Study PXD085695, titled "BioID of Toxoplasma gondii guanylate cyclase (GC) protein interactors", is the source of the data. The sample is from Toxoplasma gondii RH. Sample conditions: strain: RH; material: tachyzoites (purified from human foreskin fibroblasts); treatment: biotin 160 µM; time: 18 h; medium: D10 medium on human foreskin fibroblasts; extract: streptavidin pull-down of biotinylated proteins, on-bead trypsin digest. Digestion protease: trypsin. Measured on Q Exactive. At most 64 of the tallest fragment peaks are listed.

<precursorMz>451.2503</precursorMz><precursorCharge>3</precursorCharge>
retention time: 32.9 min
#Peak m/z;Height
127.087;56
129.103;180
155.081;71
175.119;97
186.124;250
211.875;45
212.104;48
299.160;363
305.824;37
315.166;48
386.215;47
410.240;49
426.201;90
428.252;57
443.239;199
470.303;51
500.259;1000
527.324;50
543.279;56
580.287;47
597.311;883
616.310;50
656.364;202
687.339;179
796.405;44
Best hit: ADKIVEVPGGPNR (prob. 99%)
Monoisotopic mass: 1350.7256 Da
Precursor error: +2.6 ppm
Cleavages seen: 9 of 12
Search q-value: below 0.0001
Neutral mass: 1350.729 Da
Annotation: {"127.09": "internal-PG-CO", "155.08": "internal-PG", "175.12": "y1", "212.10": "internal-PN", "299.16": "y6++", "315.17": "b3", "386.22": "y3", "410.24": "b4-H2O", "428.25": "b4", "443.24": "y4", "500.26": "y5", "527.32": "b5", "580.29": "y6-NH3", "597.31": "y6", "656.36": "b6"}